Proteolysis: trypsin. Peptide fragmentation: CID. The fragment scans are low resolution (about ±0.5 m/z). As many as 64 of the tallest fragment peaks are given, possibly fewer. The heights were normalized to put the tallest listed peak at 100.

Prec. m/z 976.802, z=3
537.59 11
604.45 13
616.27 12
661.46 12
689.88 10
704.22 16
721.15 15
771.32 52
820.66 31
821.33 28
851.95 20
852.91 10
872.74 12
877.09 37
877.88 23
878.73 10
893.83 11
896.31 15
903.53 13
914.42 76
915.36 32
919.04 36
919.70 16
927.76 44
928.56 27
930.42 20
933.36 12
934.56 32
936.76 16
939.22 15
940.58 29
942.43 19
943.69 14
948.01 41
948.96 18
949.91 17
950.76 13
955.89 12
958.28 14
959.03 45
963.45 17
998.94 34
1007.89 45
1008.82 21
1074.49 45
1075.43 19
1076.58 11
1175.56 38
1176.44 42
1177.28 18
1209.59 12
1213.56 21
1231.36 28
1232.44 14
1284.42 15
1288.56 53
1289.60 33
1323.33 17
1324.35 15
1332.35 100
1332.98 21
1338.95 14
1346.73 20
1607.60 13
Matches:
* AGHPFMWN(deam)Q(deam)HLGYVLTC(cam)PSNLGTGLR (confidence 80%)
Annotated peaks: 616.27 [y6] | 914.42 [y9] | 1074.49 [y10] | 1175.56 [y11] | 1288.56 [y12] | 1607.60 [y15] | 1332.35 [y23^2] | 942.43 [b8] | 661.46 [b11^2] | 689.88 [b12^2] | 771.32 [b13^2] | 820.66 [b14^2] | 877.09 [b15^2] | 927.76 [b16^2] | 1007.89 [b17^2] | 1213.56 [b21^2] | 998.94 [b17-H2O^2] | 919.04 [b25^3 or b16-H2O^2] | 915.36 [y9 M+1] | 1075.43 [y10 M+1] | 1289.60 [y12 M+1]